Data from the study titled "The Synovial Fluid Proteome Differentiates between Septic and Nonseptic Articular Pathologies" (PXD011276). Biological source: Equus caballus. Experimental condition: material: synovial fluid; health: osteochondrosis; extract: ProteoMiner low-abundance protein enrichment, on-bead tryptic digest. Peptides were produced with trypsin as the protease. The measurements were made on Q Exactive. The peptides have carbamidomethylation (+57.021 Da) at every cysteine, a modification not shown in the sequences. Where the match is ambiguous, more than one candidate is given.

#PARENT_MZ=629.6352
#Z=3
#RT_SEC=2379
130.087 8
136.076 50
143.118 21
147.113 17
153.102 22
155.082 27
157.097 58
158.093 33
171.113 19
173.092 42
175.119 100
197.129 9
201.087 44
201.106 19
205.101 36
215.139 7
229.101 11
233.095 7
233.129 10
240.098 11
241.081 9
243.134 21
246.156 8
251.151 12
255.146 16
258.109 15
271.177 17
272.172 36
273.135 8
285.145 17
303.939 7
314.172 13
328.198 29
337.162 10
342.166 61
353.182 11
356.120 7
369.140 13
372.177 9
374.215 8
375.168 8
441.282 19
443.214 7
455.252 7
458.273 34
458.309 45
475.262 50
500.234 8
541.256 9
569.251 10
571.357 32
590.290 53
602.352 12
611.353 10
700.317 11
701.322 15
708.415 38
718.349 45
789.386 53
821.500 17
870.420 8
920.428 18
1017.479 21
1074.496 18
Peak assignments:
y1 +R	175.12
y2 +A	246.16
y3 +Q	374.22
y4 +T	475.26
y5 +D	590.29
y6 +Q	718.35
y7 +A	789.39
y8 +M	920.43
y9 +P	1017.48
y10 +G	1074.50
b2 +AE	201.09
b3 +L	314.17
b4 +E	443.21
b6 +EQ	700.32
b8 +LG	870.42
y1-NH3	158.09
y6-NH3	701.32
y9-H2O(2+)	500.23
a2	173.09
ELE internal	372.18
Sequences that fit:
#1 AELEEQLGPMAQDTQAR [near certain]
Modified residues: none; Formula: C77H127N23O30S; Calculated mass: 1885.8840 Da; Error: -0.1 ppm; Matched intensity: 40%; Protein's organism: Equus caballus; Precursor neutral mass: 1885.884 Da; Order taken from the database: A1-E2, E5-Q6
Looks chimeric with: TMQAHPYNTLGGSGNYLHLSVPR [z=4] - b2 233.10, y2 272.17, y4 458.27, b5 569.25, y5 571.36, y6 708.42, y7 821.50